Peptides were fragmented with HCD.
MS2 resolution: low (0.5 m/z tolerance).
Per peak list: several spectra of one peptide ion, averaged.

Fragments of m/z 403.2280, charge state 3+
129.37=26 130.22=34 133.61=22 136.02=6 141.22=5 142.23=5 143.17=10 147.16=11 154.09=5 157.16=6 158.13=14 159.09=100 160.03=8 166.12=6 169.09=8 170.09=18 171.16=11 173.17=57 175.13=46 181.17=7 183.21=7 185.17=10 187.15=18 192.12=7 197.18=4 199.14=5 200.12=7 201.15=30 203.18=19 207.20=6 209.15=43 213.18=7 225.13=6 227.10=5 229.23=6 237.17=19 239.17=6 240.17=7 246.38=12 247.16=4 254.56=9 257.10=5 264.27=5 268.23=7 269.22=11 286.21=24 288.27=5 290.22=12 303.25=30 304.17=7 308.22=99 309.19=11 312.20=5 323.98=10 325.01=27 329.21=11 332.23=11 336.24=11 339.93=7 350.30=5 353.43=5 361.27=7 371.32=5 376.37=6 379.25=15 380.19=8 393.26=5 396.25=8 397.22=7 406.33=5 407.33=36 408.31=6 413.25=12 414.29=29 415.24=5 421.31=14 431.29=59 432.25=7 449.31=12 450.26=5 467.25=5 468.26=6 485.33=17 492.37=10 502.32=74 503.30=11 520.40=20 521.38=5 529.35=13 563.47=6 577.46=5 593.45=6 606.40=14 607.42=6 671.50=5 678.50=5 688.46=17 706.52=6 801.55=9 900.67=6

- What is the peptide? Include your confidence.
  * VAHVLWAQQR - 99%

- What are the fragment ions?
  175.13 [y1+ +R], 303.25 [y2+ +Q], 431.29 [y3+ +Q], 502.32 [y4+ +A], 801.55 [y6+ +LW], 900.67 [y7+ +V], 308.22 [b3+ +VAH], 407.33 [b4+ +V], 520.40 [b5+ +L], 706.52 [b6+ +W], 157.16 [y1-H2O+], 158.13 [y1-NH3+], 286.21 [y2-NH3+], 413.25 [y3-H2O+], 414.29 [y3-NH3+], 485.33 [y4-NH3+], 290.22 [b3-H2O+], 143.17 [a2+], 379.25 [a4+], 688.46 [y5+ or b6-H2O+], 159.09 [immonium W], 408.31 [b4+ isotope], 415.24 [y3-NH3+ isotope], 432.25 [y3+ isotope], 503.30 [y4+ isotope], 521.38 [b5+ isotope]

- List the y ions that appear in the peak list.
  y1, y2, y3, y4, y6 and y7.

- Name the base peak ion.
  The annotation at m/z 159.09 is immonium W, which stands for the immonium ion of tryptophan.

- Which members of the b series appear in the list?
  b3, b4, b5 and b6.